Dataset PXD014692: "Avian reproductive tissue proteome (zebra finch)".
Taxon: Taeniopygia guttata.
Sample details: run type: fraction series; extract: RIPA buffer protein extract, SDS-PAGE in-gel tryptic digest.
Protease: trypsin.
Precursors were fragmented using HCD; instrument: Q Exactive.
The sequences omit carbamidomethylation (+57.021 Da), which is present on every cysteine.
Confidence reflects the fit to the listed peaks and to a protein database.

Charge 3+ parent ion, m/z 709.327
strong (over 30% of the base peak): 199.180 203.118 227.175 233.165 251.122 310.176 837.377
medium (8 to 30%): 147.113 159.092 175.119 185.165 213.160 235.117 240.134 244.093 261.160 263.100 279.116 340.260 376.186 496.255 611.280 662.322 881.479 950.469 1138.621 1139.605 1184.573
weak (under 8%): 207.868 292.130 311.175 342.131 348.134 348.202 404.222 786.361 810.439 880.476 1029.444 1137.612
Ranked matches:
#1 LFDQSFGM[+15.9949]PHIPEDWYK | 99%
Backbone bonds with an ion: 9 of 16; Organism: Taeniopygia guttata; Observed mass: 2124.959 Da; Order not shown by the fragments: L1-F2, Q4-M8, P9-H10, P12-E13
Fragment assignments: y1 = 147.113, imm(W) = 159.092, a2 = 233.165, PH internal = 235.117, DQ internal = 244.093, b2 = 261.160, FD internal = 263.100, SFG internal = 292.130, y2 = 310.176, PED internal = 342.131, PHI internal = 348.202, b3 = 376.186, y3 = 496.255, y4 = 611.280, y6 = 837.377, y7 = 950.469, y9 = 1184.573